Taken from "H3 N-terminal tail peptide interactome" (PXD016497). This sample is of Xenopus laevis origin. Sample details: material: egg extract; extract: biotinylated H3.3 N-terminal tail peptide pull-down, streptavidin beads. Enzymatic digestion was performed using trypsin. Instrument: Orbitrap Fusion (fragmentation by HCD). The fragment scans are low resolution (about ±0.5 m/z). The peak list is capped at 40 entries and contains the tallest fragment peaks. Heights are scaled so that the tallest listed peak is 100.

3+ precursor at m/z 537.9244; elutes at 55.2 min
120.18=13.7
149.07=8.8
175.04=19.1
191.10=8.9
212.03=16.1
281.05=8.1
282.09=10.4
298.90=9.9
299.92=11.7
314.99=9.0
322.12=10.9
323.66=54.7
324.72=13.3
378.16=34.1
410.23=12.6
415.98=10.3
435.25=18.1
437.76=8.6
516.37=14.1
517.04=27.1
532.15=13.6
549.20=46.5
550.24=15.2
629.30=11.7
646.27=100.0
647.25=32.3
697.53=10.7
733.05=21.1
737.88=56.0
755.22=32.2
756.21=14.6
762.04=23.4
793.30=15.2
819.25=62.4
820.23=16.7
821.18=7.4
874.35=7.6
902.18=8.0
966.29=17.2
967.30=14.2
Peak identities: 175.04 [y1], 322.12 [y2], 435.25 [y3], 549.20 [y4], 646.27 [y5], 323.66 [y5^2], 793.30 [y6], 697.53 [y11^2], 733.05 [y12^2], 819.25 [b7], 410.23 [b7^2], 966.29 [b8], 629.30 [y5-NH3], 191.10 [a2], 550.24 [y4 iso1], 647.25 [y5 iso1], 820.23 [b7 iso1]
Peptide call: M[Oxidation]AERAEDFPNLFR
Confidence: 0.99
Alternative assignments: none
Modifications: oxidation on M1 | Formula: C70H106N20O22S | Matched intensity: 56% | Backbone bonds with an ion: 8 of 12 | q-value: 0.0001 | From protein: acetyl-CoA carboxylase (LOC108715603, A0A1L8HZX3) | Location: 426-438 | Observed mass: 1610.751 Da | Stretches of unproven order: E3-D7